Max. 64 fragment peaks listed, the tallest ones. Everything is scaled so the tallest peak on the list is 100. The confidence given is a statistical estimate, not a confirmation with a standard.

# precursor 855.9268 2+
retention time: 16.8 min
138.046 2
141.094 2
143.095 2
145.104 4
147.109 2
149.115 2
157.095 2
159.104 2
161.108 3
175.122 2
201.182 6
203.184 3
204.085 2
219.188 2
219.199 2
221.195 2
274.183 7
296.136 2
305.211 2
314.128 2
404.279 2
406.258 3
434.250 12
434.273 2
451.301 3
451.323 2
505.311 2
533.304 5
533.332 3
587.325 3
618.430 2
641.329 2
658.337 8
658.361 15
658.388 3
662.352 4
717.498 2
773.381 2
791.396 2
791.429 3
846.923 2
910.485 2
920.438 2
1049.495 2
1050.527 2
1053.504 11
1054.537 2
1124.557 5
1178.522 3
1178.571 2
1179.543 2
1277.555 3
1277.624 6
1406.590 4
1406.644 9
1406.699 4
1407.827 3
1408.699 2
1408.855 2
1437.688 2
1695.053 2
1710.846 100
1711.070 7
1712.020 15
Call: [iTRAQ8plex]-EVEEFDAPSEVR (prob. 0.99)
Molecular formula: C67[13C]7H115N18[15N]O27; Calculated monoisotopic mass: 1709.8415 Da; Precursor mass error: -1.4 ppm; Backbone bonds with an ion: 9 of 11; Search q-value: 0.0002; Protein match: Xylulose kinase (Ahy_A07g033302, A0A445C8W8); Precursor neutral mass: 1709.839 Da
Peak annotations: 175.122 [y_1] | 274.183 [y_2] | 587.325 [y_5] | 658.361 [y_6] | 773.381 [y_7] | 920.438 [y_8] | 1049.495 [y_9] | 1178.522 [y_10] | 1277.624 [y_11] | 434.250 [b_1] | 533.332 [b_2] | 791.396 [b_4] | 1053.504 [b_6] | 1124.557 [b_7] | 1437.688 [b_10] | 641.329 [y_6-NH3] | 406.258 [a_1] | 846.923 [precursor-H2O^2]

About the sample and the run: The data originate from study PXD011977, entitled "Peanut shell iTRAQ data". In terms of species, the sample is from Arachis hypogaea. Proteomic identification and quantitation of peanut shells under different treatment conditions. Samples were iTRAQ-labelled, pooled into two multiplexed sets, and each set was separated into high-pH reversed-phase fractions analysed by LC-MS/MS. The sample: run type: fraction series; material: shell; extract: high-pH reversed-phase peptide fraction; itraq channels: mixed treatment conditions. Protease used: trypsin. The measurements were made on TripleTOF 5600.